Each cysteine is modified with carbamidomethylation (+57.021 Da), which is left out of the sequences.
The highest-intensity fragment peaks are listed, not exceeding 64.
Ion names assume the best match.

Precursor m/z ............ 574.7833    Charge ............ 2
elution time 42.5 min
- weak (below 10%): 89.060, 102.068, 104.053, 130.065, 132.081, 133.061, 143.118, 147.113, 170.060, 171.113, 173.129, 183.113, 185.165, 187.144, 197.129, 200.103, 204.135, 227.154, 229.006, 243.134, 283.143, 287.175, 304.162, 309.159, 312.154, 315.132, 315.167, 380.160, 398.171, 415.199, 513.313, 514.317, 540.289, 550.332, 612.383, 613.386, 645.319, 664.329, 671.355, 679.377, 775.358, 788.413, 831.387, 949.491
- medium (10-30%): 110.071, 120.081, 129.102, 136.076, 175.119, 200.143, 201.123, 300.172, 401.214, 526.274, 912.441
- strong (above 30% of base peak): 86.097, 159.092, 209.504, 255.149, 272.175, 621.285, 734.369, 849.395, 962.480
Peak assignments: 86.097 L/I immonium | 159.092 W immonium | 173.129 internal LS-CO | 175.119 y1+ | 183.113 internal LS-H2O | 201.123 internal LS | 272.175 a2+ | 300.172 b2+ | 304.162 y2+ | 415.199 b3+ | 621.285 y5+ | 734.369 y6+ | 831.387 y7-H2O+ | 849.395 y7+ | 962.480 y8+
Suggested sequence: WLDLSTEER
ID confidence: 99%
PTMs: none; Molecular formula: C50H77N13O18; Calculated mass: 1147.5510 Da; Error: +1.0 ppm; Source protein: Slr0885 protein (slr0885, P73570); Residues: 98-106

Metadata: The sample was taken from Synechocystis sp. PCC 6803 substr. GT-I. Experimental condition: strain: PCC 6803 substrain GT-I; material: cells; medium: BG-11; setting: turbidostat photobioreactor, artificial day-night light regime, 7% CO2. Cleavage enzyme: trypsin. Tandem mass spectra were obtained on Q Exactive HF by means of HCD fragmentation.